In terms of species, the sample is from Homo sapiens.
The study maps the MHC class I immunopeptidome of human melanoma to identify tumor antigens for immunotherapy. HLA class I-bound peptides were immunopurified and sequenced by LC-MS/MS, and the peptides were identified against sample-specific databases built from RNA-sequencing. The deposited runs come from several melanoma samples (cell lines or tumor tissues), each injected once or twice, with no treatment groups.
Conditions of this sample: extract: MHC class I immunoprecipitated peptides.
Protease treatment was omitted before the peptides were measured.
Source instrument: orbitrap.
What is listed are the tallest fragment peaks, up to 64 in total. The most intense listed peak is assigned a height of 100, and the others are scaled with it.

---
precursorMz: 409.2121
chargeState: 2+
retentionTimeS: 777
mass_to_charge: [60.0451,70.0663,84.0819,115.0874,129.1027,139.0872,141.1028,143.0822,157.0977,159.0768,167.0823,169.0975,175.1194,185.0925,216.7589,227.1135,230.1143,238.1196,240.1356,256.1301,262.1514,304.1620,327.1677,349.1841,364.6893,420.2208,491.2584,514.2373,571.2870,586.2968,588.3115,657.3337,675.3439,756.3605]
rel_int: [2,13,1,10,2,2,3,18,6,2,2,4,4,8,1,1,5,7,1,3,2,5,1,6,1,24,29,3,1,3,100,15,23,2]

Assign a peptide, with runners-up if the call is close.
AASPAASSR (99%)

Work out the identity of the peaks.
imm(S) (60.0451), imm(P) (70.0663), a2 (115.0874), int. PA-CO (141.1028), b2 (143.0822), int. SP-CO (157.0977), int. AS (159.0768), int. SP-H2O (167.0823), int. PA (169.0975), y1 (175.1194), int. SP (185.0925), b3 (230.1143), int. ASP-H2O (238.1196), int. PAA (240.1356), int. ASP (256.1301), y2 (262.1514), b4 (327.1677), y3 (349.1841), y8-H2O++ (364.6893), y4 (420.2208), y5 (491.2584), y6-NH3 (571.2870), y6 (588.3115), y7-H2O (657.3337), y7 (675.3439)

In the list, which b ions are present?
b2, b3 and b4.

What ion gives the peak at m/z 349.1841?
Ion: y3. m/z: 349.1841. Corresponds to the last 3 residues (SSR), charge 1+.

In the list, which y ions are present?
y1, y2, y3, y4, y5, y6 and y7.

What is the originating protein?
Replication protein A 70 kDa DNA-binding subunit (RPA1, P27694), residues 133 to 141.